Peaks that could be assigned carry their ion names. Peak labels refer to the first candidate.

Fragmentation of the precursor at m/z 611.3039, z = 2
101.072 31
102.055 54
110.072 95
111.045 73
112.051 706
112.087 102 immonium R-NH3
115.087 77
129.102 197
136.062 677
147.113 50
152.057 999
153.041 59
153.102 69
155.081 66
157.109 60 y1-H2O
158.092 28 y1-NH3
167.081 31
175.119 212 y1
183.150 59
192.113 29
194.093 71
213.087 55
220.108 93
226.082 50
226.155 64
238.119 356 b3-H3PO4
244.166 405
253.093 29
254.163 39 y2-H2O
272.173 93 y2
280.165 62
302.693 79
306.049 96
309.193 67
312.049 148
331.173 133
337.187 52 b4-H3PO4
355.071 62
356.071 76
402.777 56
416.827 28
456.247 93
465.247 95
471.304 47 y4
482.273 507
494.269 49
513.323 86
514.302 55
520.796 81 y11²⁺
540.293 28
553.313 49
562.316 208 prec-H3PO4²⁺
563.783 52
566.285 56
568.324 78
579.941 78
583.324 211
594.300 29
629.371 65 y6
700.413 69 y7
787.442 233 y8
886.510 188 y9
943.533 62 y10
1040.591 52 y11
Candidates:
#1 T[Phospho]PGVSASAAKPR, 0.99
Formula: C48H85N16O19P
Monoisotopic mass: 1220.5915 Da
Backbone bonds with an ion: 9 of 11
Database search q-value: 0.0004
Protein's organism: Neurospora crassa
Measured neutral mass: 1220.593 Da
Order not shown by the fragments: S7-A8, A9-K10

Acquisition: Sample: Neurospora crassa. Proteolytic enzyme: trypsin. The data come from Q Exactive.